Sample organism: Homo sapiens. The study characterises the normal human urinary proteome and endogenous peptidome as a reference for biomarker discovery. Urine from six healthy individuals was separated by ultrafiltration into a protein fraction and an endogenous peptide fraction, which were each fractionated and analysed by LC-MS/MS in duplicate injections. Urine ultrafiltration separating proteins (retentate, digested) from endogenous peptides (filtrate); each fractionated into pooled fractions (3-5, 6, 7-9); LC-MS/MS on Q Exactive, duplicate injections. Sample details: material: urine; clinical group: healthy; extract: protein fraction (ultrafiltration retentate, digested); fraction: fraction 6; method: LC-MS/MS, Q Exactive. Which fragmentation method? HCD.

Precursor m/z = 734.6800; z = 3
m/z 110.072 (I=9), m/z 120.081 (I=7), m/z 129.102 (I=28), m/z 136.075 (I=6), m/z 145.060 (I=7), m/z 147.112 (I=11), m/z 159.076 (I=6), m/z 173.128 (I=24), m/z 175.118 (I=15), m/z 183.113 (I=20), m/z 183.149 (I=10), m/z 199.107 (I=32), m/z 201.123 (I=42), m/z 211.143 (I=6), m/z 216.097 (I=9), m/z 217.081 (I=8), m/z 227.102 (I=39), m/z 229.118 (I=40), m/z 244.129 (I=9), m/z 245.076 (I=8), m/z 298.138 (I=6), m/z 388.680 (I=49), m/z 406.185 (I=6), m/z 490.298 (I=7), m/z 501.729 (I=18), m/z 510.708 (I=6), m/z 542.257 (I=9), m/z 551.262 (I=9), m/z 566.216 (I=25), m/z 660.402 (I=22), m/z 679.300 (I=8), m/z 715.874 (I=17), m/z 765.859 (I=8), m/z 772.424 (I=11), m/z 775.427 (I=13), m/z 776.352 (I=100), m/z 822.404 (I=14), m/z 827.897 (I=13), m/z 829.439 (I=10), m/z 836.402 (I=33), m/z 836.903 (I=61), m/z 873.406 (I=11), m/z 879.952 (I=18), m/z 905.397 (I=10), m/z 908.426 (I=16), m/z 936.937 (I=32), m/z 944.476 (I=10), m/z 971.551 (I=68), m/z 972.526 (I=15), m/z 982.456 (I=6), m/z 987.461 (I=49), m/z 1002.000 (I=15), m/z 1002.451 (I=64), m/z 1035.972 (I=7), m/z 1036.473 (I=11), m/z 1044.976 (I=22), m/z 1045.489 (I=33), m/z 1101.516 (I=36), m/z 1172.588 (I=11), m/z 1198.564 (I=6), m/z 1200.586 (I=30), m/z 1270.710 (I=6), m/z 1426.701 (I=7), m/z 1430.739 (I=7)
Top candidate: LDTGGDLSRGEVPEPLC[Carbamidomethyl]AC[Carbamidomethyl]R
Probability correct: 0.99
Could also be: none found
Mass error: -1.1 ppm; Explained intensity: 58%; Backbone bonds with an ion: 14 of 19; Protein: Kazal-type serine protease inhibitor domain-containing protein 1 (KAZALD1, Q96I82); Protein positions: 110-129; Observed mass: 2201.018 Da; Residues the ladder does not order: G5-D6, S8-E11, A18-C19
Marked peaks: {"internal TG": 159.076, "y1": 175.118, "internal PL-CO": 183.149, "internal PE-CO": 199.107, "a2": 201.123, "internal PL": 211.143, "internal TGG": 216.097, "internal DT": 217.081, "internal PE": 227.102, "b2": 229.118, "y6^2+": 388.680, "y3": 406.185, "y8^2+": 501.729, "b11-H2O^2+": 542.257, "b11^2+": 551.262, "y4": 566.216, "y5": 679.300, "y13^2+": 765.859, "y6": 776.352, "y14^2+": 822.404, "y7": 905.397, "y16^2+": 908.426, "y17^2+": 936.937, "y18^2+": 987.461, "y8": 1002.451, "y19-H2O^2+": 1035.972, "y19-H2O^2+ 13C": 1036.473, "y19^2+": 1044.976, "b11": 1101.516, "a12": 1172.588, "b12": 1200.586}